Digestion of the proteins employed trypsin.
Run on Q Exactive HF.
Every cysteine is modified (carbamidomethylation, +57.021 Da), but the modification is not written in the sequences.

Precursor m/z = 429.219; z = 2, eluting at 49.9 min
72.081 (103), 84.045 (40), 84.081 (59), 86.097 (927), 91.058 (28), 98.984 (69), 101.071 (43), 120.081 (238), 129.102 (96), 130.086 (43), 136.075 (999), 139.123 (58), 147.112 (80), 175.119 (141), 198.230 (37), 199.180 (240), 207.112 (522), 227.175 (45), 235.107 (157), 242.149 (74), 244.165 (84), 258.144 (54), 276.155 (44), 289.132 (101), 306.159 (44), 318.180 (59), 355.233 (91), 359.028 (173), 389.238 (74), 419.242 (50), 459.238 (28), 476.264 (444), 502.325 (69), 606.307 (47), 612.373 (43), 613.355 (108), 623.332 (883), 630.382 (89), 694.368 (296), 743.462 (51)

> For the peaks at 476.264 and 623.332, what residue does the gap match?
The observed gap, 147.068, agrees with the residue mass of phenylalanine (F), 147.068.

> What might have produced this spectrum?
{"YAFGIMR": "confident"}

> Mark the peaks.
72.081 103 ?
84.045 40 ?
84.081 59 ?
86.097 927 imm L/I
91.058 28 ?
98.984 69 ?
101.071 43 ?
120.081 238 imm F
129.102 96 ?
130.086 43 ?
136.075 999 imm Y
139.123 58 ?
147.112 80 ?
175.119 141 y1
198.230 37 ?
199.180 240 ?
207.112 522 a2
227.175 45 ?
235.107 157 b2
242.149 74 ?
244.165 84 ?
258.144 54 ?
276.155 44 ?
289.132 101 y2-NH3
306.159 44 y2
318.180 59 internal-FGI
355.233 91 ?
359.028 173 ?
389.238 74 ?
419.242 50 y3
459.238 28 y4-NH3
476.264 444 y4
502.325 69 ?
606.307 47 y5-NH3
612.373 43 ?
613.355 108 ?
623.332 883 y5
630.382 89 ?
694.368 296 y6
743.462 51 ?
Another precursor seems to contribute: LLQLLEK, charge 2, m/z 428.78; its peaks: 147.112 [y1]; 227.175 [b2]; 276.155 [y2]; 355.233 [b3]; 389.238 [y3]; 502.325 [y4]; 630.382 [y5]; 743.462 [y6]